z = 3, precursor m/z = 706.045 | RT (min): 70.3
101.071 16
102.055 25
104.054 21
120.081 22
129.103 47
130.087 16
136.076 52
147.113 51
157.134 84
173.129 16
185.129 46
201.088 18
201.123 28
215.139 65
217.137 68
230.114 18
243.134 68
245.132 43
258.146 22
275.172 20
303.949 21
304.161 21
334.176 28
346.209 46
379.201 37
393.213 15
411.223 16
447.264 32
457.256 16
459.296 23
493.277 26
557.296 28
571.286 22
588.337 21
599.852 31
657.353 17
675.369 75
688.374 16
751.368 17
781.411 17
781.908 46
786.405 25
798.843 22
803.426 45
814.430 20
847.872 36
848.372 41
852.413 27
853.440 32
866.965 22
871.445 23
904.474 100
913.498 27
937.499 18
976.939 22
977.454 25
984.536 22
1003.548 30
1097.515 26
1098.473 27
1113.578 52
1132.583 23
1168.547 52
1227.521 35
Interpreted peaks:
147.113: y1
275.172: y2
346.209: y3
459.296: y4
588.337: y5
675.369: y6
803.426: y7
904.474: y8
1003.548: y9
1132.583: y10
937.499: y17²⁺
243.134: b2
814.430: b7
913.498: b8
457.256: b8²⁺
984.536: b9
1113.578: b10
557.296: b10²⁺
657.353: b12²⁺
129.103: y1-H2O
130.087: y1-NH3
258.146: y2-NH3
786.405: y7-NH3
393.213: y7-H2O²⁺
215.139: a2
157.134: IA-CO internal
173.129: VT-CO internal
185.129: IA internal
201.088: AE internal
201.123: VT internal
230.114: TQ internal
101.071: Imm-Q
102.055: Imm-E
Candidate sequences: {"LESEKLNVAEVTQSEIAQK": "99%"}
Calculated monoisotopic mass: 2115.1059 Da
Cleavages seen: 13 of 18
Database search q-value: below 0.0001
From protein: Alpha-parvin (Parva, Q9EPC1)
Residues: 136-154

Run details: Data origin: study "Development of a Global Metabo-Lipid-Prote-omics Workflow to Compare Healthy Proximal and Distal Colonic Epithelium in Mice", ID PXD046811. Sample: Mus musculus. Recorded for this sample: genotype: wild type; health: healthy. Peptides were generated by digestion with trypsin. Setup: Q Exactive HF-X, HCD.